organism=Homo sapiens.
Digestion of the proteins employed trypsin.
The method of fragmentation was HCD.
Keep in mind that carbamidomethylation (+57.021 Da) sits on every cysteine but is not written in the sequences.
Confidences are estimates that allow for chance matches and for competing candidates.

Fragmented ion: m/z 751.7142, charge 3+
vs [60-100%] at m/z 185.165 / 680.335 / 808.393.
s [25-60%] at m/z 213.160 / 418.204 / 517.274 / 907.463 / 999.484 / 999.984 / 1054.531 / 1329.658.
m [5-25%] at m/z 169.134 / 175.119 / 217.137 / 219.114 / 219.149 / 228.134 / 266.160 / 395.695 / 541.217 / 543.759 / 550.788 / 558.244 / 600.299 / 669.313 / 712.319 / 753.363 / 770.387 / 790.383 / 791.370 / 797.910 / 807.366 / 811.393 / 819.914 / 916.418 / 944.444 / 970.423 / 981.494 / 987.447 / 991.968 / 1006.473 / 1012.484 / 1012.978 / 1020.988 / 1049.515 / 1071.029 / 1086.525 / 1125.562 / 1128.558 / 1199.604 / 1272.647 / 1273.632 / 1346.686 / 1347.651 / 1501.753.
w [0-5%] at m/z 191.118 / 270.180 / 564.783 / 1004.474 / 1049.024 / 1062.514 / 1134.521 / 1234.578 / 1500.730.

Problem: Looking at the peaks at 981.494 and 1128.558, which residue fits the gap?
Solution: A residue mass of 147.068, that of phenylalanine (F), matches the observed gap of 147.064.

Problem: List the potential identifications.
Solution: {"(carb)-IVGCSVHKGFAFVQYVNER": "95%"}

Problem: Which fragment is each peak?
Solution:
  175.119 y(1)
  191.118 int FA-CO
  219.114 int FA
  228.134 int VQ
  266.160 int HK
  395.695 y(6)-H2O++
  418.204 y(3)
  517.274 y(4)
  564.783 b(10)++
  600.299 b(11)++
  680.335 y(5)
  790.383 y(6)-H2O
  791.370 y(6)-NH3
  797.910 y(13)++
  808.393 y(6)
  907.463 y(7)
  981.494 b(9)
  999.484 y(17)++
  999.984 y(17)++ iso1
  1049.024 y(18)++
  1054.531 y(8)
  1125.562 y(9)
  1128.558 b(10)
  1199.604 b(11)
  1272.647 y(10)
  1329.658 y(11)

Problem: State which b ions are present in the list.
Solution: b9, b10 and b11.

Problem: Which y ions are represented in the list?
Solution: y1, y3, y4, y5, y6, y7, y8, y9, y10, y11, y13, y17 and y18.

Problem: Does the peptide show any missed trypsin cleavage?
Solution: missed=1; after K8.

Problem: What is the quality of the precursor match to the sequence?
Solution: Calc. m/z 751.7126, error +2.1 ppm.